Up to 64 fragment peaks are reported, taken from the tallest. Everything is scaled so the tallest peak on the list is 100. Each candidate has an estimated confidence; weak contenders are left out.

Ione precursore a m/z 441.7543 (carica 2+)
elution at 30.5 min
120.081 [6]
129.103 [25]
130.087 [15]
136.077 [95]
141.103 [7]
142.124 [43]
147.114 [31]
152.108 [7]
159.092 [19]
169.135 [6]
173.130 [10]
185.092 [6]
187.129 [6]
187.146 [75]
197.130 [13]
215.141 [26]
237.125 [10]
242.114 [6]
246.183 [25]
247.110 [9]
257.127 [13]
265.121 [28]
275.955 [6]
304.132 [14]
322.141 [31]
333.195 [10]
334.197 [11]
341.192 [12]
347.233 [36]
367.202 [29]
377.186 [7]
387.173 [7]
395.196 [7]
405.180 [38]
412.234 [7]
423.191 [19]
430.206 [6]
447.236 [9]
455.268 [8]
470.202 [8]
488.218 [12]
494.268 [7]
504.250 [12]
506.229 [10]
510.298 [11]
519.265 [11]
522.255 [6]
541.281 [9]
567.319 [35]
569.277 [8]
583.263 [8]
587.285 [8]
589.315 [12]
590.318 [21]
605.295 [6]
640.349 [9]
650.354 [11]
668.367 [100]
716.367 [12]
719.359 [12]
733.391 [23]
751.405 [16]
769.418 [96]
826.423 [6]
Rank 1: ITTGYTVK
How sure: near certain, 99%
PTMs: none; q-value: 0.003; Organism: Homo sapiens
Interpreted peaks: y6 668.367; y7 769.418; immonium Y 136.077; a2 187.146; y3 347.233; y5 567.319; int. TGY 322.141; y1 147.114; int. YT 265.121; b2 215.141; y1-18 129.103; y2 246.183; int. TTGY 423.191; y7-18 751.405; y1-17 130.087; int. TGY-18 304.132; b2-18 197.130; y4 510.298; y6-18 650.354; int. YT-28 237.125; int. YT-18 247.110

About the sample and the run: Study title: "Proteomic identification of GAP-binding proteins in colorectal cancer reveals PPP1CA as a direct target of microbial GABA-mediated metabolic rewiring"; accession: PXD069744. The biological source of the sample is Homo sapiens. RKO lysates incubated with GAP or DMSO (DARTS), SDS-PAGE, in-gel reduction, alkylation and trypsin digestion; nanoLC C18 30-min gradient, data-dependent MS/MS on Orbitrap, label-free. Enzyme used for proteolysis: trypsin. Instrument: Orbitrap Fusion Lumos (fragmentation by HCD).